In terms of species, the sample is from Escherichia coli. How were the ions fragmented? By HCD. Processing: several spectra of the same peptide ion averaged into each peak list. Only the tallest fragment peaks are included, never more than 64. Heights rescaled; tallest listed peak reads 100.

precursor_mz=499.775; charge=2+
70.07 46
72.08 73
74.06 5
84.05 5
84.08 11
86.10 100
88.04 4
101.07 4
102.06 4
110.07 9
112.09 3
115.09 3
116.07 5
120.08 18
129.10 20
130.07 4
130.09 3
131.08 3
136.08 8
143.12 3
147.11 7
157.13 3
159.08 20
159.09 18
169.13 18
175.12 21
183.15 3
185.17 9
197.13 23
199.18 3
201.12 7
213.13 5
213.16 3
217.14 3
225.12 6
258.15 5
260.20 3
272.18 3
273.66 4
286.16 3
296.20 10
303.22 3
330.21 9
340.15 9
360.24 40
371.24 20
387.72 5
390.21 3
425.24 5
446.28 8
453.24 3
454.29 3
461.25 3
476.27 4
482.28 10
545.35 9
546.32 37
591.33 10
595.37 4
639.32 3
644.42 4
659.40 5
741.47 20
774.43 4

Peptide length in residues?
A total of 8 residues.

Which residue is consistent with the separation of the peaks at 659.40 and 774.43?
They sit 115.03 apart, and that matches aspartate (D) (residue mass 115.03).

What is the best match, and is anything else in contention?
Q(-17.03)LDLWGKR, 99%

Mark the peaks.
84.05: a1+ | 84.08: imm(K-NH3) | 86.10: imm(L/I) | 88.04: imm(D) | 112.09: imm(R-NH3) | 159.09: imm(W) | 175.12: y1+ | 197.13: a2+ | 225.12: b2+ | 273.66: y4++ | 303.22: y2+ | 330.21: y5++ | 340.15: b3+ | 360.24: y3+ | 387.72: y6++ | 425.24: a4+ | 453.24: b4+ | 546.32: y4+ | 639.32: b5+ | 659.40: y5+ | 774.43: y6+

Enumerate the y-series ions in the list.
y1, y2, y3, y4, y5 and y6.

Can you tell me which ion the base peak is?
m/z 86.10 = imm(L/I); the immonium ion of leucine or isoleucine.